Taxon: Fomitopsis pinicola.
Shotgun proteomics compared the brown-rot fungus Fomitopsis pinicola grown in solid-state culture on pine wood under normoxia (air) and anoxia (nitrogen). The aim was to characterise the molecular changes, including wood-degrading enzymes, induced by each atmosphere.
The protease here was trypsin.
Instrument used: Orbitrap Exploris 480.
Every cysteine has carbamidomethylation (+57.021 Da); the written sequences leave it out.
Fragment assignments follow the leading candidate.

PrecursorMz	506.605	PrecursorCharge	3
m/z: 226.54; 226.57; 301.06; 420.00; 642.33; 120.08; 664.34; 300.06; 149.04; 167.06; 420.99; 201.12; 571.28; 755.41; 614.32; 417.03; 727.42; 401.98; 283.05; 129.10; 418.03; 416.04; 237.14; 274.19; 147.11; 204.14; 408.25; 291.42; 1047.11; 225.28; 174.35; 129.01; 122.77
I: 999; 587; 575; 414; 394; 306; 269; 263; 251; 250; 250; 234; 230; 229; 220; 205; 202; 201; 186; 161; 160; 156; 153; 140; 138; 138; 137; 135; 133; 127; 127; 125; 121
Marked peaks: y(1)-H2O at 129.10; y(1) at 147.11; y(2) at 204.14; b(5) at 571.28; b(6) at 642.33; y(6) at 664.34; b(7) at 755.41
Proposed peptide: RDELGALVSLEMGK 90%
Elemental formula: C64H112N18O22S; Matched intensity: 19%; Bonds covered: 6 of 13; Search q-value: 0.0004; Precursor neutral mass: 1516.793 Da; Residues whose order the peaks leave open: R1-G5, S9-M12